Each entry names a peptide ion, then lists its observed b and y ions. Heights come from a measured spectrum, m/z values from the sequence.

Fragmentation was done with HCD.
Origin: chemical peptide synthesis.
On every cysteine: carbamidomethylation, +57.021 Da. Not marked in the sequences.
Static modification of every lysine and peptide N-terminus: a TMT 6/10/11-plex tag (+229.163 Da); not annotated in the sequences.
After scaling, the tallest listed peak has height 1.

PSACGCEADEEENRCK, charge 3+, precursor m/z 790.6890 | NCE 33
597.293 1.000 = y7++
403.729 0.319 = y4++
532.771 0.246 = y6++
1177.482 0.217 = b9
690.325 0.188 = y9++
468.250 0.159 = y5++
536.306 0.130 = y2
485.292 0.101 = b3
863.372 0.101 = y12++
991.417 0.101 = b7
376.276 0.087 = y1
414.255 0.087 = b2
943.387 0.087 = y13++
645.323 0.072 = b4
978.906 0.072 = y14++
1022.422 0.072 = y15++
702.344 0.058 = b5
1062.455 0.058 = b8
654.806 0.043 = y8++
862.375 0.043 = b6
1306.524 0.043 = b10
346.707 0.029 = y3++
834.861 0.029 = y11++
997.896 0.029 = b15++
1564.609 0.029 = b12
754.846 0.014 = y10++
917.880 0.014 = b14++
1193.578 0.014 = y7

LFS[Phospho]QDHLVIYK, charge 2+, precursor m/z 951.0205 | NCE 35
539.339 1.000 = y2
652.423 0.880 = y3
376.276 0.820 = y1
343.254 0.710 = b1
1001.635 0.690 = y6
751.492 0.630 = y4
490.323 0.420 = b2
864.576 0.320 = y5
900.407 0.160 = b5
1116.661 0.150 = y7
1244.720 0.090 = y8

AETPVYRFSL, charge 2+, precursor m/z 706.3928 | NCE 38
727.419 1.000 = b5
531.298 0.800 = b3
523.795 0.680 = b7++
430.250 0.630 = b2
301.207 0.380 = b1
881.488 0.380 = y7
982.536 0.340 = y8
219.134 0.210 = y2
890.482 0.190 = b6
1111.578 0.190 = y9
640.845 0.180 = b9++
628.350 0.100 = b4
597.329 0.090 = b8++
685.367 0.090 = y5
522.303 0.080 = y4
132.102 0.060 = y1
366.202 0.060 = y3
784.435 0.020 = y6

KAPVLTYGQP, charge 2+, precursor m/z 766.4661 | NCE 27
708.934 1.000 = b9++
644.905 0.140 = b8++
616.394 0.100 = b7++
534.863 0.080 = b6++
484.339 0.030 = b5++
967.670 0.030 = b5
1068.718 0.030 = b6
1288.803 0.030 = b8
116.071 0.020 = y1
587.428 0.020 = b1
658.465 0.020 = b2
854.586 0.020 = b4
1231.781 0.020 = b7

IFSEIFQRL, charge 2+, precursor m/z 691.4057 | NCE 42
706.397 1.000 = b4
343.254 0.600 = b1
819.481 0.400 = b5
1039.557 0.270 = y8
490.323 0.240 = b2
563.330 0.220 = y4
577.355 0.220 = b3
676.414 0.190 = y5
288.203 0.120 = y2
966.550 0.100 = b6
892.489 0.080 = y7
416.262 0.070 = y3
1094.608 0.070 = b7
625.858 0.040 = b8++
805.457 0.040 = y6
132.102 0.030 = y1

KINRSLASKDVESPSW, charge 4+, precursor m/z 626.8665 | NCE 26
706.095 1.000 = b13+++
767.456 0.790 = b15+++
677.084 0.480 = b12+++
389.182 0.410 = y3
601.047 0.360 = b10+++
205.097 0.270 = y1
634.070 0.120 = b11+++
292.129 0.090 = y2
476.214 0.090 = y4
704.325 0.030 = y6
562.705 0.020 = b9+++

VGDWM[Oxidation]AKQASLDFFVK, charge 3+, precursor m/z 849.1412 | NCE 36
501.287 1.000 = b3
376.276 0.683 = y1
769.481 0.634 = y4
475.344 0.293 = y2
329.239 0.268 = b1
884.508 0.268 = y5
1084.624 0.268 = y7
622.413 0.244 = y3
1155.661 0.244 = y8
856.511 0.171 = y11++
888.971 0.171 = b12++
997.592 0.146 = y6
687.366 0.122 = b4
820.992 0.122 = y10++
695.881 0.098 = b8++
731.400 0.098 = b9++
1283.720 0.098 = y9
386.260 0.073 = b2
631.852 0.073 = b7++
774.916 0.073 = b10++
962.506 0.073 = b13++
1023.068 0.073 = y13++
831.458 0.049 = b11++
1036.040 0.049 = b14++
1109.093 0.049 = y15++
834.402 0.024 = b5

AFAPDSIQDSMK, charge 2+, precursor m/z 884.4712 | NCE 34
519.313 1.000 = b3
448.276 0.910 = b2
594.348 0.840 = y3
301.207 0.650 = b1
731.393 0.500 = b5
1249.630 0.470 = y9
376.276 0.430 = y1
1037.550 0.350 = y7
837.434 0.250 = y5
709.375 0.240 = y4
1174.594 0.220 = b9
507.316 0.150 = y2
818.425 0.150 = b6
1320.667 0.150 = y10
931.509 0.090 = b7
1467.735 0.090 = y11
625.318 0.060 = y9++
950.518 0.060 = y6
1059.567 0.050 = b8
1152.577 0.040 = y8
1261.626 0.040 = b10
1392.667 0.040 = b11